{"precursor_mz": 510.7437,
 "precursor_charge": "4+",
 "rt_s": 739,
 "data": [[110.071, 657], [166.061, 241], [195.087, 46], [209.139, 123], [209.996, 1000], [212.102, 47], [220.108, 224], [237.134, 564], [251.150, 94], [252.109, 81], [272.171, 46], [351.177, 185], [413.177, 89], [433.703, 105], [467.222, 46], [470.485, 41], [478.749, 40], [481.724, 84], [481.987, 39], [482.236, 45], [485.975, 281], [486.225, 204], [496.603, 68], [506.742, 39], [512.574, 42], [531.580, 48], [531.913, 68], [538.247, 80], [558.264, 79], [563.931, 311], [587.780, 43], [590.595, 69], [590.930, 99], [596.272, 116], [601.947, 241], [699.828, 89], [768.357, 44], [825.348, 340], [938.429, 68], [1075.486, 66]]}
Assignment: VHNPGHSHVHLPERN[Deamidated]GHD - high
Mods: deamidation on N15; Chemical formula: C86H126N32O27; Precursor mass error: -0.6 ppm; Share of listed intensity explained: 63%; Cleavages seen: 10 of 17; Protein match: Zinc transporter ZIP10 (SLC39A10, Q9ULF5); Organism: Homo sapiens; Observed mass: 2038.946 Da; Order taken from the database: S7-H8, P12-D18
Identified fragments: y7 825.348, y7^2+ 413.177, y8 +L 938.429, y9 +H 1075.486, y9^2+ 538.247, y10^2+ +V 587.780, y12^2+ +SH 699.828, y13^2+ +H 768.357, y13^3+ 512.574, y14^3+ +G 531.580, y15^3+ +P 563.931, y16^3+ +N 601.947, y17^4+ +H 485.975, b2 +VH 237.134, b3 +N 351.177, b8^2+ 433.703, a2 209.139, GH internal 195.087, NP internal 212.102, HL internal 251.150, HN internal 252.109, Imm-H 110.071, y17^4+ 13C 486.225, y14^3+ 13C 531.913

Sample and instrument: The sample was obtained from Homo sapiens. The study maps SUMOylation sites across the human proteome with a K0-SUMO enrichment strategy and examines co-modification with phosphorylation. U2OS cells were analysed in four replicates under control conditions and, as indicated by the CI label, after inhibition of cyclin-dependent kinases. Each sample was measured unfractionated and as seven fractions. Sample details: strain: U2OS; material: cells; extract: SUMO-modified peptides enriched; method: Q Exactive HF, unfractionated; fraction: unfractionated. Ions fragmented via HCD.